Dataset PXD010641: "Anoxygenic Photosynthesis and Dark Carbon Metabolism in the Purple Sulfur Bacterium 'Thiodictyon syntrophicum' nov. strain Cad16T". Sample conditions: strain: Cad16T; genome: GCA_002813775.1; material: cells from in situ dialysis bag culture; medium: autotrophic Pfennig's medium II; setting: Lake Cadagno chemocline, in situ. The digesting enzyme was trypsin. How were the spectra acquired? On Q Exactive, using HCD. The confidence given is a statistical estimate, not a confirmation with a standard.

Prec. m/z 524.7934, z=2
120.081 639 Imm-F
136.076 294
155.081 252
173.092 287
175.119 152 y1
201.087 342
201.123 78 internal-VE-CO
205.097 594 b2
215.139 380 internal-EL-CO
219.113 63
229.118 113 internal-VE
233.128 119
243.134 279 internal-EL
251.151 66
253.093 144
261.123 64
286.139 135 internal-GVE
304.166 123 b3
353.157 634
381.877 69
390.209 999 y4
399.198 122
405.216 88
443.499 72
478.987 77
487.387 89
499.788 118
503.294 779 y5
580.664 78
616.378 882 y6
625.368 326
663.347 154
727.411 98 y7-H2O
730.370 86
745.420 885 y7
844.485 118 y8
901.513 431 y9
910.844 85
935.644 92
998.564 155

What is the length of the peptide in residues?
The peptide has 10 residues.

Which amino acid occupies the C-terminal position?
Residue: arginine (R).

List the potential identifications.
FGVELIGASR
ID confidence: 99%

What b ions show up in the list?
b2 and b3.

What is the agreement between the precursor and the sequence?
Expected m/z 524.7929; deviation +0.9 ppm.